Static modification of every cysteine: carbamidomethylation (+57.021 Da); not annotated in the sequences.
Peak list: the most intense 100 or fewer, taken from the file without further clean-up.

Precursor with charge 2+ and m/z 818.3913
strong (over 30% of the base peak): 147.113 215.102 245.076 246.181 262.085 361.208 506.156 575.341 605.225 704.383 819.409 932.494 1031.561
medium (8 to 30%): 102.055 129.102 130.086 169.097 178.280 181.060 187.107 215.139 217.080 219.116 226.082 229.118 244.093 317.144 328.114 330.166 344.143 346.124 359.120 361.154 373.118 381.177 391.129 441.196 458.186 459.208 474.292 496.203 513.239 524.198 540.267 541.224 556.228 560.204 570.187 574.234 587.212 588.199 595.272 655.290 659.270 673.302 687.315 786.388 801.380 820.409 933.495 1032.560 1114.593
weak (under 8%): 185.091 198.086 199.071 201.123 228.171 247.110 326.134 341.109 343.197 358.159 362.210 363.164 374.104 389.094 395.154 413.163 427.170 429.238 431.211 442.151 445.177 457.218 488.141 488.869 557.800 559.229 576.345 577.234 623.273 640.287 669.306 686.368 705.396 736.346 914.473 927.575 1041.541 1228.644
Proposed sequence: VDENM[+15.9949]VIDETLDVK (very strong)
Modified residues: oxidation on M5
Molecular formula: C68H114N16O28S
Calculated mass: 1634.7709 Da
Error: -1.8 ppm
Protein match: Amyloid beta precursor like protein 2 (APLP2, Q06481)
Position in protein: 649-662
Protein's organism: Homo sapiens
Residues whose order the peaks leave open: V1-D2, I7-D8
Annotation: 102.06: imm(E) | 129.10: y1-H2O | 130.09: y1-NH3 | 147.11: y1 | 187.11: a2 | 201.12: internal-ID-CO | 215.10: b2 | 215.14: internal-TL | 217.08: internal-DE-CO | 219.12: internal-M[+15.9949]V-CO | 226.08: internal-EN-H2O | 228.17: y2-H2O | 229.12: internal-ID | 244.09: internal-EN | 245.08: internal-DE | 246.18: y2 | 247.11: internal-M[+15.9949]V | 262.09: internal-NM[+15.9949] | 326.13: b3-H2O | 328.11: internal-DET-H2O | 330.17: internal-TLD | 341.11: internal-DEN-H2O | 343.20: y3-H2O | 344.14: b3 | 346.12: internal-DET | 358.16: internal-IDE | 359.12: internal-DEN | 361.15: internal-NM[+15.9949]V | 361.21: y3 | 362.21: y3 isotope | 373.12: internal-ENM[+15.9949]-H2O | 391.13: internal-ENM[+15.9949] | 458.19: b4 | 459.21: internal-IDET | 474.29: y4 | 506.16: internal-DENM[+15.9949] | 541.22: b5-CH4SO | 575.34: y5 | 576.35: y5 isotope | 587.21: b5-H2O | 588.20: b5-NH3 | 605.23: b5 | 686.37: y6-H2O | 704.38: y6 | 786.39: parent-CH4SO++ | 932.49: y8 | 933.50: y8 isotope | 1031.56: y9 | 1032.56: y9 isotope | 1114.59: y10-CH4SO | 1228.64: y11-CH4SO

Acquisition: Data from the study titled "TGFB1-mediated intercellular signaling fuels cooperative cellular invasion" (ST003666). Origin (species): Homo sapiens. Conditioned media from leader and follower cultures; label-free LC-MS/MS proteomics on Orbitrap Fusion Lumos, searched against human UniProtKB/Swiss-Prot. Protease for the digest: trypsin. Spectra were recorded on Thermo Orbitrap Fusion Lumos Tribrid using HCD fragmentation.